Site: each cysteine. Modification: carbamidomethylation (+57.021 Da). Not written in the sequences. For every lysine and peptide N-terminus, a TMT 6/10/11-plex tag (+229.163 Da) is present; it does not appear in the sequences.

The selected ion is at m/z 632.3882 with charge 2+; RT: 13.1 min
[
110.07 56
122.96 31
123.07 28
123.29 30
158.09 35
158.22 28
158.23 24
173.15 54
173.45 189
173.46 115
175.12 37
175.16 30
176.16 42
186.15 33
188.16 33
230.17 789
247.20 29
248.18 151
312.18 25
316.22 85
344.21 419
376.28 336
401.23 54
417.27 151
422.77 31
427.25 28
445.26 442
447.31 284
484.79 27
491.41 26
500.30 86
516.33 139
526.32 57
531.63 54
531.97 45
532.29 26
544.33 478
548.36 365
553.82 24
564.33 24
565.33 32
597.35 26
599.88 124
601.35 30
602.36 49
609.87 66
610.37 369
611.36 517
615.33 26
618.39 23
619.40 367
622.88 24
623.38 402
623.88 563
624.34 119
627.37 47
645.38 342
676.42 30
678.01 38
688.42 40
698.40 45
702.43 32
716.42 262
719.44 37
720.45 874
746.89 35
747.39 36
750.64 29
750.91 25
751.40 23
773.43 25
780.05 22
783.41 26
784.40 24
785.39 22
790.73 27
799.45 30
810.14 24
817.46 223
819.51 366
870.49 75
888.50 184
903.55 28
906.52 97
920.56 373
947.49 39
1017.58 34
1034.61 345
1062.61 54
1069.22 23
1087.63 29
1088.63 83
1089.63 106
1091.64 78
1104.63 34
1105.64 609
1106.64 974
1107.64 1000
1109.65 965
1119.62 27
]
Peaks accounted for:
m/z 376.28: y(1)
m/z 447.31: y(2)
m/z 548.36: y(3)
m/z 619.40: y(4)
m/z 720.45: y(5)
m/z 819.51: y(6)
m/z 920.56: y(7)
m/z 344.21: b(1)
m/z 445.26: b(2)
m/z 544.33: b(3)
m/z 645.38: b(4)
m/z 716.42: b(5)
m/z 817.46: b(6)
m/z 888.50: b(7)
m/z 702.43: y(5)-H2O
m/z 427.25: b(2)-H2O
m/z 526.32: b(3)-H2O
m/z 627.37: b(4)-H2O
m/z 698.40: b(5)-H2O
m/z 799.45: b(6)-H2O
m/z 870.49: b(7)-H2O
m/z 316.22: a(1)
m/z 417.27: a(2)
m/z 516.33: a(3)
m/z 688.42: a(5)
m/z 623.38: prec-H2O^2
m/z 623.88: prec-NH3^2
m/z 230.17: intact tag
Putative peptide: NTVTATAK
Match probability: 99%
Modifications: only the fixed ones; Monoisotopic mass: 1262.7600 Da; Error: +1.5 ppm; Matched intensity: 50%; Bonds covered: 7 of 7; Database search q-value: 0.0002; Taxon: Homo sapiens; Observed mass: 1262.762 Da; Residues whose order the peaks leave open: none

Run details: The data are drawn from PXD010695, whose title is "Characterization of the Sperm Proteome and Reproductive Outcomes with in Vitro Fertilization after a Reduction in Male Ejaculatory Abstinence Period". Origin (species): Homo sapiens. Digestion was done with trypsin. Precursors were fragmented using HCD; instrument: Orbitrap Fusion.